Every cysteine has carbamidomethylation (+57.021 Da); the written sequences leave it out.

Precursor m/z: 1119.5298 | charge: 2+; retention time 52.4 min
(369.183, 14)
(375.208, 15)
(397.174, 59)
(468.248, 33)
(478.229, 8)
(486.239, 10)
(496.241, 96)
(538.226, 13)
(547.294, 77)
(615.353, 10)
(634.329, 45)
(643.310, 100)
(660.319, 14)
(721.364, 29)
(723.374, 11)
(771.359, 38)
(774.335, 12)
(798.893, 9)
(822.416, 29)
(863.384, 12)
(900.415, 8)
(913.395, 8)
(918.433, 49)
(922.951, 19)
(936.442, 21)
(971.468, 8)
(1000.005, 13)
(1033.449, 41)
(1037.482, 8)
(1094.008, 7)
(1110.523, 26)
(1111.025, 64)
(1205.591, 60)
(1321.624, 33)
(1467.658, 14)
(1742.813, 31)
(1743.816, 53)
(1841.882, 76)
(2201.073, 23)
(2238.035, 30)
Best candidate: [-17.0265]-QEGVVFQFDPATNTSSPFQR (near certain, 99%)
Elemental formula: C100H144N26O33; Monoisotopic mass: 2237.0389 Da; Backbone bonds with an ion: 12 of 19; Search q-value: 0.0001; Organism: Flavobacterium johnsoniae; Observed mass: 2237.045 Da
Annotated peaks:
m/z 397.174: b(4)
m/z 468.248: a(5)
m/z 478.229: b(5)-H2O
m/z 496.241: b(5)
m/z 538.226: internal FQFD
m/z 547.294: y(4)
m/z 634.329: y(5)
m/z 643.310: b(6)
m/z 721.364: y(6)
m/z 771.359: b(7)
m/z 822.416: y(7)
m/z 863.384: y(15)-NH3(2+)
m/z 900.415: b(8)-H2O
m/z 918.433: b(8)
m/z 936.442: y(8)
m/z 1033.449: b(9)
m/z 1037.482: y(9)
m/z 1110.523: precursor-H2O(2+)
m/z 1111.025: precursor-NH3(2+)
m/z 1205.591: y(11)
m/z 1467.658: y(13)
m/z 1742.813: y(15)
m/z 1743.816: y(15) M+1
m/z 1841.882: y(16)
m/z 2238.035: precursor

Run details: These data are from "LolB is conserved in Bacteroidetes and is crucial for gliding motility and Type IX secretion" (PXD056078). Species of origin: Flavobacterium johnsoniae. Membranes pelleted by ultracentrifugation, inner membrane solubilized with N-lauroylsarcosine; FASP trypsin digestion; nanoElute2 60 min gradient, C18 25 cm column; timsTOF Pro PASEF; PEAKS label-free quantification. Enzyme used for proteolysis: trypsin. The mass spectrometer was timsTOF Pro.